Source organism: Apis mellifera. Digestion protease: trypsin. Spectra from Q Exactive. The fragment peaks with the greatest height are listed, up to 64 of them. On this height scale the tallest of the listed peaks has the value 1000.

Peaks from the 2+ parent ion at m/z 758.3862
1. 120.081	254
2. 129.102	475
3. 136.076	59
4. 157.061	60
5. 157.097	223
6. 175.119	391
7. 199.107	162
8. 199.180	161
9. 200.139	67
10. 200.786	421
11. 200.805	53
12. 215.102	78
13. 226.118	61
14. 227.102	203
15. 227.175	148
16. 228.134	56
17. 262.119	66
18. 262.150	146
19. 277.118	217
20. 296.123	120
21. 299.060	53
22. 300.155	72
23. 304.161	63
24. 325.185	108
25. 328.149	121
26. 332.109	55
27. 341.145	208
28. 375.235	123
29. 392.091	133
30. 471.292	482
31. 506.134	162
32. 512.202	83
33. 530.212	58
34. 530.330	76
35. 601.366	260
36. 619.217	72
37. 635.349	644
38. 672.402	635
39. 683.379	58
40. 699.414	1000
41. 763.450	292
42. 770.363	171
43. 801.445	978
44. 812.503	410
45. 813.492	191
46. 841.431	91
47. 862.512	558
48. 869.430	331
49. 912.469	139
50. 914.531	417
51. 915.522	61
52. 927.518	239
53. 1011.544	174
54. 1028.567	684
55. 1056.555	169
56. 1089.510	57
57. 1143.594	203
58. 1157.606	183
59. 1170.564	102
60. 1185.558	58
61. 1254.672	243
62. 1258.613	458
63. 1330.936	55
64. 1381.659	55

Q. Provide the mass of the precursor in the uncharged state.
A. Mass (neutral) 1514.758 Da, computed as (m/z − 1.00728) × 2.

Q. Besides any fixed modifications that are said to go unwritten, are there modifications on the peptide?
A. No, there is none to report.

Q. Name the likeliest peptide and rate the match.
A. SSSPENLEAALIER [almost certain, 99%]

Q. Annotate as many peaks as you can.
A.
| m/z | ion |
|---|---|
| 157.06 | b2-H2O |
| 175.12 | y1 |
| 304.16 | y2 |
| 341.15 | b4-H2O |
| 530.33 | y4 |
| 601.37 | y5 |
| 672.40 | y6 |
| 801.45 | y7 |
| 914.53 | y8 |
| 1011.54 | y9-NH3 |
| 1028.57 | y9 |
| 1157.61 | y10 |
| 1254.67 | y11 |

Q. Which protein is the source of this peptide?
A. Coiled-coil and C2 domain-containing protein 1-like isoform X1 (LOC413512, A0A7M7LPX7), residues 357 to 370.

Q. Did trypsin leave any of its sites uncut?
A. Missed cleavages: none.

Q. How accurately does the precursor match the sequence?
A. Expected m/z 758.3861; deviation +0.1 ppm.

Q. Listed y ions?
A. y1, y2, y4, y5, y6, y7, y8, y9, y10 and y11.